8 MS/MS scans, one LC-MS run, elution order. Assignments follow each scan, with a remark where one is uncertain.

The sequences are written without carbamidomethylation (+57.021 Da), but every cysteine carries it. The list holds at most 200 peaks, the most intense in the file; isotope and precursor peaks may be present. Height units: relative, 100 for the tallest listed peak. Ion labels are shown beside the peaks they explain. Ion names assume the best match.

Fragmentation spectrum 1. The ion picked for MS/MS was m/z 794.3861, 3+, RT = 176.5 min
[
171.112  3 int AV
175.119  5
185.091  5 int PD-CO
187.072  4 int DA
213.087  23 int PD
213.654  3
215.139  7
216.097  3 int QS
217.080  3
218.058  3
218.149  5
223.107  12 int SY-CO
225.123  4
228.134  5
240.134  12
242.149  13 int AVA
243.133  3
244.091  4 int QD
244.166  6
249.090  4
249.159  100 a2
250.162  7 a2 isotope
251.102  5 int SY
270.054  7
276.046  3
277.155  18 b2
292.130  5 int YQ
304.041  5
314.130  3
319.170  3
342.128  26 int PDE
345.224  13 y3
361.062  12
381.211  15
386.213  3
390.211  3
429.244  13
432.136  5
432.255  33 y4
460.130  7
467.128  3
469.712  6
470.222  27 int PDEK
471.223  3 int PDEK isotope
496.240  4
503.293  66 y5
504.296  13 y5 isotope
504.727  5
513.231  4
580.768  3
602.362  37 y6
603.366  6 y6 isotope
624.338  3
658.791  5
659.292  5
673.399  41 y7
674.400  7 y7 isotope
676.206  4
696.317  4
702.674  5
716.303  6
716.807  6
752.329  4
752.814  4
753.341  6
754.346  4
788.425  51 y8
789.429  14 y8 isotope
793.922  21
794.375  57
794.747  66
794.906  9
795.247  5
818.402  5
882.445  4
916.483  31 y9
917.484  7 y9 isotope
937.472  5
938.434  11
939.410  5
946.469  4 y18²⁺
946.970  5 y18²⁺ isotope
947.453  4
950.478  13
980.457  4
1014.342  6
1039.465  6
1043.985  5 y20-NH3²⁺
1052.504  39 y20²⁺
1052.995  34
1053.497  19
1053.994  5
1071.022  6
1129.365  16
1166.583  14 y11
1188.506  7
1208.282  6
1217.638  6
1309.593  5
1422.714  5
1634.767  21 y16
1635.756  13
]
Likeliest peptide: LYPDEKPDAGQSYQDAVASGRL with an M+1 precursor (confident)
Explained intensity: 54%
Bond coverage: 11 of 21
Order not shown by the fragments: L1-Y2, P3-D4, E5-K6, P7-Q11, S12-Y13, G20-L22

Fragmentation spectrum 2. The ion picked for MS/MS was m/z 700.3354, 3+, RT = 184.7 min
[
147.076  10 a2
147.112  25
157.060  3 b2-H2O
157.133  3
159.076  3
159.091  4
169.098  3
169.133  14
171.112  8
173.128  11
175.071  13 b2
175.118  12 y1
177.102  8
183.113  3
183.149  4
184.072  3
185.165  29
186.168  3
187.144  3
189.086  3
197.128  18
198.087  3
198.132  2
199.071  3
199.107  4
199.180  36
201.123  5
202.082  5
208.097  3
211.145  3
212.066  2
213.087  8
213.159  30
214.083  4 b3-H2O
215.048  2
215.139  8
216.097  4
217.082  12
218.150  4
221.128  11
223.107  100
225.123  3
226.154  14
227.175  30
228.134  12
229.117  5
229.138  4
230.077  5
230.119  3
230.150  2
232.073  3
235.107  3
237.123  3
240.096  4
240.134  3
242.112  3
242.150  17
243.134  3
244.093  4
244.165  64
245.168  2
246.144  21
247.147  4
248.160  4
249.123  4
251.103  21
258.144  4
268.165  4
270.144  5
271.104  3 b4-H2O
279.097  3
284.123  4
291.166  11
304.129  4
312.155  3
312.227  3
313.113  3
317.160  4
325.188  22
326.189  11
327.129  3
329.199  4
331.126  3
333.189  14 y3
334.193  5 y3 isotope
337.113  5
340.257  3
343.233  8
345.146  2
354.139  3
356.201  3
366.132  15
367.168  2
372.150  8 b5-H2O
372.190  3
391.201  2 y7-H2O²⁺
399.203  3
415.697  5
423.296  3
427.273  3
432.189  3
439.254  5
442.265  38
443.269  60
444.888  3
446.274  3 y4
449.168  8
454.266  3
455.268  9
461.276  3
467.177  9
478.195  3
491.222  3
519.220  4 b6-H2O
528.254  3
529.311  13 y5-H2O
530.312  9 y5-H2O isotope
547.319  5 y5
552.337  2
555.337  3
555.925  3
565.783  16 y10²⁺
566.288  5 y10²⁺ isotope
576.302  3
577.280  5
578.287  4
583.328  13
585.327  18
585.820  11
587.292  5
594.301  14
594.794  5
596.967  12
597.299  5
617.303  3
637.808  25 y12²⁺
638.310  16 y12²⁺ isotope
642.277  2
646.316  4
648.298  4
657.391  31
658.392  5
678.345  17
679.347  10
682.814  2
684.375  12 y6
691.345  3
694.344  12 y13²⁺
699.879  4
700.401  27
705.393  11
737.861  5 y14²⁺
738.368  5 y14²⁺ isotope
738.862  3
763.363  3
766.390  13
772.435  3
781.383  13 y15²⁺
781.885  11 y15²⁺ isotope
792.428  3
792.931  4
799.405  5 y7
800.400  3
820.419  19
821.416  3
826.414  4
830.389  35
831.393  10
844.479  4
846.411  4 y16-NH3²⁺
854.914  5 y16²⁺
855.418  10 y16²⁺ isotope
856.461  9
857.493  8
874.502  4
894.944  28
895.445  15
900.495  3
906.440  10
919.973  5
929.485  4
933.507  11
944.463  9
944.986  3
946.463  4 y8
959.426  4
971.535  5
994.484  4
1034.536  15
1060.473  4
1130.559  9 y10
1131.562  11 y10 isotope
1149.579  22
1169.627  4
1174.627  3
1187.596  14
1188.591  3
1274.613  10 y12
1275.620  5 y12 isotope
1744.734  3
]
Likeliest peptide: SSGGTFSSLSGPSFDHTLGTR with an M+1 precursor (confident)
Explained intensity: 17%
Bond coverage: 14 of 20
Order not shown by the fragments: G3-T5, S10-G11, P12-S13, G19-T20

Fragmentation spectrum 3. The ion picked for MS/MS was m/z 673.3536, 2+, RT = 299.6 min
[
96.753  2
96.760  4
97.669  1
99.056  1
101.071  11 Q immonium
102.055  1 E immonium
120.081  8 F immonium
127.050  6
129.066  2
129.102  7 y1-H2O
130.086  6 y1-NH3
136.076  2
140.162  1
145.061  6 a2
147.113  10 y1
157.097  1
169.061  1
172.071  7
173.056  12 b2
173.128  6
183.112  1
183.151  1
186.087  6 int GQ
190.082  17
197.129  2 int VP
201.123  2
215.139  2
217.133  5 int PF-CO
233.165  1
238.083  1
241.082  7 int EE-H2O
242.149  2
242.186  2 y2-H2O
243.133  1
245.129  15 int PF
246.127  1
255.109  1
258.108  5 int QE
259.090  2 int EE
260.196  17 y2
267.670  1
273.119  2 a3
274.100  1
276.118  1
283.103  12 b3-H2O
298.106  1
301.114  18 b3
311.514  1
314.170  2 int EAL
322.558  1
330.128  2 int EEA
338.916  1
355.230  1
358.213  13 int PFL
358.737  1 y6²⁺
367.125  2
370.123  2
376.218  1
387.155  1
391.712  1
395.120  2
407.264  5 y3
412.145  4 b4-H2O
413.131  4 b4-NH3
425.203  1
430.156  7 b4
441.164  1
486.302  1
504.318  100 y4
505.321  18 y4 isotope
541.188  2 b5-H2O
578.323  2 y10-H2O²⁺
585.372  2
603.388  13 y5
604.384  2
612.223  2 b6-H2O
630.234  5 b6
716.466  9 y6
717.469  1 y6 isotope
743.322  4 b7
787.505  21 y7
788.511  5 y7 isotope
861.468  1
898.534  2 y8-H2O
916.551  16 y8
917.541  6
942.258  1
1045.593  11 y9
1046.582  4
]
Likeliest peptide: N(+0.98)GQEEALVPFLK (confident)
Explained intensity: 79%
Bond coverage: 10 of 11
Order not shown by the fragments: N1-G2

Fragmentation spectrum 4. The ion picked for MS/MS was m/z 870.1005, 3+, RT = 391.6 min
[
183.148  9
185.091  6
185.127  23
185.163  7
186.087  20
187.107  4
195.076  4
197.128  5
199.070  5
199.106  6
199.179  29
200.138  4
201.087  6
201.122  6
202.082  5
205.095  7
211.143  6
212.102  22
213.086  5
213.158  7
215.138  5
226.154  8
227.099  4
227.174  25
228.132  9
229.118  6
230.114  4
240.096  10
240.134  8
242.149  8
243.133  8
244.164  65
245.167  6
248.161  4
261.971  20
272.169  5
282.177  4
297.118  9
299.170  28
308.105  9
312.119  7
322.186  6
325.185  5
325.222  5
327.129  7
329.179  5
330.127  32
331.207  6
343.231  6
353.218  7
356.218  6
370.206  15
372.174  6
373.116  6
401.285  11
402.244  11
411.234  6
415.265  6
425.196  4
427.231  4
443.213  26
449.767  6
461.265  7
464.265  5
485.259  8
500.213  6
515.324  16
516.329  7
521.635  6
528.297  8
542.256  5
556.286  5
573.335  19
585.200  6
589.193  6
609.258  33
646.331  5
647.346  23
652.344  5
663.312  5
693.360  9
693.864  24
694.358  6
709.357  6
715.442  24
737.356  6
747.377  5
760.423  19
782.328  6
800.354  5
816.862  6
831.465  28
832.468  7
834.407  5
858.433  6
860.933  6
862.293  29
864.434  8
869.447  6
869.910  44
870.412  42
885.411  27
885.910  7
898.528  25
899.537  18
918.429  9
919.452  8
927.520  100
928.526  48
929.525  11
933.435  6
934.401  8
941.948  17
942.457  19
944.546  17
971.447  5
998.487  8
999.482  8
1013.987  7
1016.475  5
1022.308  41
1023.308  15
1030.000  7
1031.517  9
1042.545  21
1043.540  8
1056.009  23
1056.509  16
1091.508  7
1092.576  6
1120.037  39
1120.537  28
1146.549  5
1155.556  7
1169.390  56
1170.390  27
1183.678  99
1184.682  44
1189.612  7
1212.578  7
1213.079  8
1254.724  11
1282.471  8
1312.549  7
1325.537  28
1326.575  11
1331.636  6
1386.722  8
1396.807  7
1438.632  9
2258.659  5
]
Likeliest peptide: not identified

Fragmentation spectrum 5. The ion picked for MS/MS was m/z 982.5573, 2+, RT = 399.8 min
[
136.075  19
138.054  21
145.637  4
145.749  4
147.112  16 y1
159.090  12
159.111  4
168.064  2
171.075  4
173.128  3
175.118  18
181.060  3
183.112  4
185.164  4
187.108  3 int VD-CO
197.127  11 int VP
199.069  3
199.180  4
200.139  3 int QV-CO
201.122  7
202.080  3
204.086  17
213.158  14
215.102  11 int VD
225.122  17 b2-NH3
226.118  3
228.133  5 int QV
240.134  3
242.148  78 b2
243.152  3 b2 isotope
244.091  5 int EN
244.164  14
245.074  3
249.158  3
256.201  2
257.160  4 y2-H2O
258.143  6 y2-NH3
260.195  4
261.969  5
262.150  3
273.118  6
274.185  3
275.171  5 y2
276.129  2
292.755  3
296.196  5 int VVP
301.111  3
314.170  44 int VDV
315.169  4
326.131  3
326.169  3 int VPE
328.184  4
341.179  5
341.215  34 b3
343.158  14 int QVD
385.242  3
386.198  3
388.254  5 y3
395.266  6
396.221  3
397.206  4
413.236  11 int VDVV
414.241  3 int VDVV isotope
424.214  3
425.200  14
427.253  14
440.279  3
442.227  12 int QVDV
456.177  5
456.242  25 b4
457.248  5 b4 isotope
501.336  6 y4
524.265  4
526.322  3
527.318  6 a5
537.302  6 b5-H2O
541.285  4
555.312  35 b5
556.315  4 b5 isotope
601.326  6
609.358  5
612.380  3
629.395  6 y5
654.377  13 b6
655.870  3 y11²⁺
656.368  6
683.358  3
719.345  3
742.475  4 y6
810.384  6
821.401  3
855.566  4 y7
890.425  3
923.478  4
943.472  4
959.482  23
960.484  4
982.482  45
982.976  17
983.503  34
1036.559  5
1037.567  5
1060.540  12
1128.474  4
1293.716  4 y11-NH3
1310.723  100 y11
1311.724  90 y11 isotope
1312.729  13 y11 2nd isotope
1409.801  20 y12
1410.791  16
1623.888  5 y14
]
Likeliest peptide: LQVDVVPENDLLQLIQK (confident)
Explained intensity: 56%
Bond coverage: 12 of 16
Peptide ends: one end was not made by the enzyme
Order not shown by the fragments: L1-Q2, P7-D10

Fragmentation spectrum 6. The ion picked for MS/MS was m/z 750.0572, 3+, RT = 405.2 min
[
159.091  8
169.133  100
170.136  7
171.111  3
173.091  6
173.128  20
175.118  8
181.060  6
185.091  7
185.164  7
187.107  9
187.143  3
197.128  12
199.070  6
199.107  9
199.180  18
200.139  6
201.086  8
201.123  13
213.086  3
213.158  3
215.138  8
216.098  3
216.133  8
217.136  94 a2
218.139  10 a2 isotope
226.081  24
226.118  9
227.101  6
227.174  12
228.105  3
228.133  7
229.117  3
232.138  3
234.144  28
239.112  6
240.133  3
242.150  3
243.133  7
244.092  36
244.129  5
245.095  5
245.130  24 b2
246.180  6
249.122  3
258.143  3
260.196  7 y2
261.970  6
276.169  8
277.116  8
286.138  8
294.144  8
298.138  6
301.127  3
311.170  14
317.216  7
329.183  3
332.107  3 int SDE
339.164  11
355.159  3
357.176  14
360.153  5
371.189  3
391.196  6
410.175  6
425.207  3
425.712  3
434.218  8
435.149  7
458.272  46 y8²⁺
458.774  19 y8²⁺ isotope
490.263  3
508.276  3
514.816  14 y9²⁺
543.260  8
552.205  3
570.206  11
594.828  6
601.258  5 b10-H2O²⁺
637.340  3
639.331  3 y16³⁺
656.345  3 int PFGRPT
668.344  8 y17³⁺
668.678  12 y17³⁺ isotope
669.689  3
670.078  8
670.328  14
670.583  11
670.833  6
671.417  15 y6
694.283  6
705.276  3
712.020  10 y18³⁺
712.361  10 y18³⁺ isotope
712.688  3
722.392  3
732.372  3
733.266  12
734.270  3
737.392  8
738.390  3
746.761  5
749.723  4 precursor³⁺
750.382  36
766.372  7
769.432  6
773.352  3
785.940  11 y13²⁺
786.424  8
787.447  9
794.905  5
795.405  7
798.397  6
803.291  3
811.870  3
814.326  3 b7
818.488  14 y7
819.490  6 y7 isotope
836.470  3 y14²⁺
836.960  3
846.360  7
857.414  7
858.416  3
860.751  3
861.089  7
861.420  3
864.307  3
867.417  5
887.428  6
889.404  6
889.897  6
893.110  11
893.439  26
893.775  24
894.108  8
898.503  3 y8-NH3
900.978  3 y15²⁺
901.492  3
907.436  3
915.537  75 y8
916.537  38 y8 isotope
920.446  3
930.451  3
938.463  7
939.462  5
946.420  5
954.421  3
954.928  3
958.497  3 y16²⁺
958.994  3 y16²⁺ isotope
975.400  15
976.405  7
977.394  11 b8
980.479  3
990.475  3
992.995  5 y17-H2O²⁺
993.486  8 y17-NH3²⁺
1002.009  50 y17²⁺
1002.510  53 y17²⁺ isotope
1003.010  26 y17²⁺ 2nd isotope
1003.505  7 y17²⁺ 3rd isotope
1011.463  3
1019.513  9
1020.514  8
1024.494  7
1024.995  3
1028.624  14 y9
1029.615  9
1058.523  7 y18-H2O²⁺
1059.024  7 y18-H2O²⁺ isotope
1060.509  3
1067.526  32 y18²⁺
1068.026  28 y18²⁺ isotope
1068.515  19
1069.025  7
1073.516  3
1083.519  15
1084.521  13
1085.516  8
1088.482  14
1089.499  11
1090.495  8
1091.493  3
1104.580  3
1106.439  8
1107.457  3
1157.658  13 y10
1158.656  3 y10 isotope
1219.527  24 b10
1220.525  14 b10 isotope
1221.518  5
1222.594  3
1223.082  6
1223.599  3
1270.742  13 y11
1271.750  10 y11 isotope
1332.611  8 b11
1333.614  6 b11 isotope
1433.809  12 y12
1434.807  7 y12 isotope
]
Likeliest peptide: IMSDETHYLELPFGRPTLK with an M+1 precursor (confident)
Explained intensity: 41%
Bond coverage: 14 of 18
Order not shown by the fragments: G14-T17, L18-K19

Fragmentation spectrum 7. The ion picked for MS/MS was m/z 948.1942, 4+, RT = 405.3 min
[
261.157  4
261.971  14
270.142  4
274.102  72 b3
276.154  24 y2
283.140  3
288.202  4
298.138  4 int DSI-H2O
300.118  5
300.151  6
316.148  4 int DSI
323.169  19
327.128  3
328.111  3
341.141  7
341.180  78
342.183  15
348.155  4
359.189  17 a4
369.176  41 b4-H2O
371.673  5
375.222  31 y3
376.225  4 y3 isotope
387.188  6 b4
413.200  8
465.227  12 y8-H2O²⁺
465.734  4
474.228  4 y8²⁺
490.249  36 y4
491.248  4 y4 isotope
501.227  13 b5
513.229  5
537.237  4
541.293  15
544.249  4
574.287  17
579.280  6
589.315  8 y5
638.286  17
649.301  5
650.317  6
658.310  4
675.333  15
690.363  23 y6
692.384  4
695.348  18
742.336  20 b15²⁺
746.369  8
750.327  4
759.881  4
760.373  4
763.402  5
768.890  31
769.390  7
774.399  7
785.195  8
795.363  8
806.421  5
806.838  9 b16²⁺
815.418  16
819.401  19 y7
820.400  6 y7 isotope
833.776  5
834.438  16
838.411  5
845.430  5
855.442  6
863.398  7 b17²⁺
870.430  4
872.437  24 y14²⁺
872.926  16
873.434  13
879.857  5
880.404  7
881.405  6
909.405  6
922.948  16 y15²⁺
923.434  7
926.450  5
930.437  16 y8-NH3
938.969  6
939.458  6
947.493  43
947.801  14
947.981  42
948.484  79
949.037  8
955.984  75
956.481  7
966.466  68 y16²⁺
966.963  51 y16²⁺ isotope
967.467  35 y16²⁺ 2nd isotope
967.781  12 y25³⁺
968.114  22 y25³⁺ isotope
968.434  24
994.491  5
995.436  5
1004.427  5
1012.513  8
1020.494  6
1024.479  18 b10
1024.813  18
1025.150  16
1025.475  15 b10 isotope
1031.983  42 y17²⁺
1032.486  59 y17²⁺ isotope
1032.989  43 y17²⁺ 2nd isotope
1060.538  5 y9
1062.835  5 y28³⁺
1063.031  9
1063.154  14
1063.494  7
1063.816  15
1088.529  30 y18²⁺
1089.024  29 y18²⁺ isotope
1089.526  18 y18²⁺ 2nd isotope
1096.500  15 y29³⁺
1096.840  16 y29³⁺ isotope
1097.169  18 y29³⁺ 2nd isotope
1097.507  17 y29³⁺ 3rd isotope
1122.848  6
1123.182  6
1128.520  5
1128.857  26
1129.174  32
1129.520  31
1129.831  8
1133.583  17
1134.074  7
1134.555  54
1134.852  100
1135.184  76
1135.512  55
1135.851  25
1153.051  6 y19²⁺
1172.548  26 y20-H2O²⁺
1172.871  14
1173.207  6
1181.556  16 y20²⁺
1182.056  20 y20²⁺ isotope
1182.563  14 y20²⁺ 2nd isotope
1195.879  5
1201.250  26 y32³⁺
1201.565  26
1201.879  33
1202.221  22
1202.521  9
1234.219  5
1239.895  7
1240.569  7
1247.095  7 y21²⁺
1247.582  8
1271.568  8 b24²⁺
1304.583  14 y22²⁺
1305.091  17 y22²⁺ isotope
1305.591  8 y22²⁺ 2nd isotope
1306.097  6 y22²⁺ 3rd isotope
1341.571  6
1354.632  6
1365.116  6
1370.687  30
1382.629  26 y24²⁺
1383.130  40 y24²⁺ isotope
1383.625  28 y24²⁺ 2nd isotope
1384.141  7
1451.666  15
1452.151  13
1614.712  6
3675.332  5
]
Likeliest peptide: ADSINTDGLHGVDMGELMSTPRDEWLQETVDVEK with an M+2 precursor (confident)
Explained intensity: 43%
Bond coverage: 25 of 33
Order not shown by the fragments: A1-D2, D7-L9, G11-V12, P21-E24, E33-K34

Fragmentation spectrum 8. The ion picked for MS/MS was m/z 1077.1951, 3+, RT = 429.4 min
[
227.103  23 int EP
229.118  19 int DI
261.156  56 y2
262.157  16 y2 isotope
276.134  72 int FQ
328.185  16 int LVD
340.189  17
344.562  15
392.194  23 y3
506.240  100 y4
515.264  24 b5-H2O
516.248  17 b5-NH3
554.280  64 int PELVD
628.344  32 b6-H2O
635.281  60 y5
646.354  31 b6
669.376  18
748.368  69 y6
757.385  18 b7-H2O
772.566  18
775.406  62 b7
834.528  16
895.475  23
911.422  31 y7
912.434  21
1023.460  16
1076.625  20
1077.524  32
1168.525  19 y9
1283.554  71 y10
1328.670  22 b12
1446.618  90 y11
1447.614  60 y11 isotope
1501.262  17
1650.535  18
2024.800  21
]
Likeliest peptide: SIFQGLEPELVDIVEIYDEQYLENMNK with an M+1 precursor (probable)
Explained intensity: 80%
Bond coverage: 12 of 26
Order not shown by the fragments: S1-L6, P8-D12, I13-I16, E19-Q20, N26-K27

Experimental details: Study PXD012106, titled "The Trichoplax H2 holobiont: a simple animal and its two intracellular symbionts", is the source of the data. Source organism: Trichoplax sp. H2. Experimental condition: material: whole animals. Cleaved with trypsin. Tandem mass spectra were obtained on Q Exactive by means of HCD fragmentation.